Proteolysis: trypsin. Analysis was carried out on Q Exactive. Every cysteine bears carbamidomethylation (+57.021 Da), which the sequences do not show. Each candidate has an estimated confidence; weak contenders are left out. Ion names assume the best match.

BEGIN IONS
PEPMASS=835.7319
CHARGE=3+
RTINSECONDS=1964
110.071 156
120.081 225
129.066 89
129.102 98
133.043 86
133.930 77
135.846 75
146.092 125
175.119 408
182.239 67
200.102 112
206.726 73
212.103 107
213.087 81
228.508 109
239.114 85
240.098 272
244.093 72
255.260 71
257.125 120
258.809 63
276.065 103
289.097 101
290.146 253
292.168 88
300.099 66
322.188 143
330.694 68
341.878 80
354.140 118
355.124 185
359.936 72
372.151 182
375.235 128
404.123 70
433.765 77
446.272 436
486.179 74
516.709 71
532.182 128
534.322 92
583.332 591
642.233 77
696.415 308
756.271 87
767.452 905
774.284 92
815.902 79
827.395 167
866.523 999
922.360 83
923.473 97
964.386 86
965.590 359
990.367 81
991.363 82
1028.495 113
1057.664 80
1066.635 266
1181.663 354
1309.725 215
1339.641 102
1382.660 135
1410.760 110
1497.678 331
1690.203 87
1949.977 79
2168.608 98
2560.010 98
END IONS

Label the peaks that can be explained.
175.119: y1 +R, 375.235: y3 +LS, 446.272: y4 +A, 583.332: y5 +H, 292.168: y5²⁺, 696.415: y6 +L, 767.452: y7 +A, 866.523: y8 +V, 433.765: y8²⁺, 965.590: y9 +V, 1066.635: y10 +T, 1181.663: y11 +D, 1309.725: y12 +Q, 1410.760: y13 +T, 923.473: y18²⁺, 257.125: b2 +QQ, 372.151: b3 +N(deam), 532.182: b4 +C, 774.284: b7 +QGG, 239.114: b2-H2O, 240.098: b2-NH3, 354.140: b3-H2O, 355.124: b3-NH3, 642.233: b5-H2O, 756.271: b7-H2O, 990.367: b9-H2O, 991.363: b9-NH3, 244.093: int QN(deam), 276.065: int N(deam)C, 289.097: int CQ, 322.188: int ALH, 404.123: int QN(deam)C, 110.071: Imm-H, 120.081: Imm-F, 133.043: Imm-C(cam)

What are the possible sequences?
QQN(deam)CQGGFSSTQDTVVALHALSR [99%]

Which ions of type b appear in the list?
b2, b3, b4 and b7.

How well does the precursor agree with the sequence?
+1.0 ppm, based on a calculated m/z of 835.7311.

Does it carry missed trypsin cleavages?
None.